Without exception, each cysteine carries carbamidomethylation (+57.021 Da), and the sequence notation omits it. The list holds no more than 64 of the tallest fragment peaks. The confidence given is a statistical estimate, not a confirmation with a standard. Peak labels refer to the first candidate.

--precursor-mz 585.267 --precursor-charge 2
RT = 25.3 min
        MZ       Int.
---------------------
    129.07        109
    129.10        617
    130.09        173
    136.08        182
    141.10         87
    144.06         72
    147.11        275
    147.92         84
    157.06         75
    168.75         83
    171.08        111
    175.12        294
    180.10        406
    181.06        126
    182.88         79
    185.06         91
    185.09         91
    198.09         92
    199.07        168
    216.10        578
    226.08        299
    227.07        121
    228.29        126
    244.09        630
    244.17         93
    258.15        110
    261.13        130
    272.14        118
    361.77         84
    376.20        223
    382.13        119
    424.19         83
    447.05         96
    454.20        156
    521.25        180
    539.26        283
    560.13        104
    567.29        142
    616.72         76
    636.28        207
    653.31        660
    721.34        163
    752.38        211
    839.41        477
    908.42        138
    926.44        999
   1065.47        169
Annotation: y1 +R 175.12, y3 +SN 376.20, y4 +Y 539.26, y5 +N 653.31, y6 +V 752.38, y7 +S 839.41, y8 +S 926.44, b2 +NE 244.09, y2-NH3 272.14, y4-H2O 521.25, y5-NH3 636.28, b2-H2O 226.08, b2-NH3 227.07, a2 216.10, Y immonium 136.08
Ranked matches:
1. NESSVNYSNR (0.99)
Modifications: none | Elemental formula: C46H72N16O20 | Theoretical neutral mass: 1168.5109 Da | Intensity explained: 55% | Cleavages seen: 7 of 9 | From protein: Zinc finger protein on ecdysone puffs (A0A8R2APL5) | Protein positions: 80-89 | Measured neutral mass: 1168.519 Da | Residues whose order the peaks leave open: N1-E2, S8-N9

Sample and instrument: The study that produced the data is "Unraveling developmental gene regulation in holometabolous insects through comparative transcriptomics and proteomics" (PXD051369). Taxonomy: Bombyx mori. Sample conditions: material: whole animal; time: egg, freshly laid (white); stage: egg. The sample was digested using trypsin. Mass spectrometer: Orbitrap Exploris 480. Fragmentation method: HCD.